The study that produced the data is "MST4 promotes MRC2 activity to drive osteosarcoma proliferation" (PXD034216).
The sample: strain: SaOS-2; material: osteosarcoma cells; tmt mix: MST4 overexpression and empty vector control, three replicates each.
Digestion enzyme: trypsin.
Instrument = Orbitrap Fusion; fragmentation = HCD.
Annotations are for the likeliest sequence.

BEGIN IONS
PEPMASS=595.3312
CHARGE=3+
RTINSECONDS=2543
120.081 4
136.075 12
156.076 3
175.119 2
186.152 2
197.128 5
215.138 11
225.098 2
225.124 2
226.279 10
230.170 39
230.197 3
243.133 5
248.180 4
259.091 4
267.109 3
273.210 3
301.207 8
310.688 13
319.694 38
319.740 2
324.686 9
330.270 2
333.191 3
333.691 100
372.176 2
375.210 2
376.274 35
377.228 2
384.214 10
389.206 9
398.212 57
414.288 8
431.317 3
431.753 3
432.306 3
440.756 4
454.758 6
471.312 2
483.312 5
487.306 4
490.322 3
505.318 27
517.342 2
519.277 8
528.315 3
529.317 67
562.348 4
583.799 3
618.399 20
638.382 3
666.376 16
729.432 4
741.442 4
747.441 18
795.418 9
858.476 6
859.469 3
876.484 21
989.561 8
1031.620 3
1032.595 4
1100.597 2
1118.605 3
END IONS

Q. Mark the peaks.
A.
376.274	y1 +K[TMT6plex]
505.318	y2 +E
618.399	y3 +L
747.441	y4 +E
876.484	y5 +E
989.561	y6 +I
1118.605	y7 +E
301.207	b1 +[TMT6plex]-A
414.288	b2 +L
529.317	b3 +N[Deamidated]
666.376	b4 +H
333.691	b4^2
795.418	b5 +E
398.212	b5^2
454.758	b6^2 +I
519.277	b7^2 +E
583.799	b8^2 +E
487.306	y2-H2O
729.432	y4-H2O
858.476	y5-H2O
1100.597	y7-H2O
324.686	b4-H2O^2
389.206	b5-H2O^2
273.210	a1
638.382	a4
215.138	int EI-CO
225.124	int EI-H2O
243.133	int EI
259.091	int EE
267.109	int HE
372.176	int EIE
230.170	cleaved tag

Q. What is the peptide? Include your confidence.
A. [TMT6plex]-ALN[Deamidated]HEIEELEK[TMT6plex]
How sure: 99%

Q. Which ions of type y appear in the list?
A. y1, y2, y3, y4, y5, y6 and y7.

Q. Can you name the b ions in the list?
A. b1, b2, b3, b4, b5, b6, b7 and b8.

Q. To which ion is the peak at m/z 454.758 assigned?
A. Assignment for m/z 454.758: b6^2, i.e. the first 6 residues (ALNHEI), charge 2+.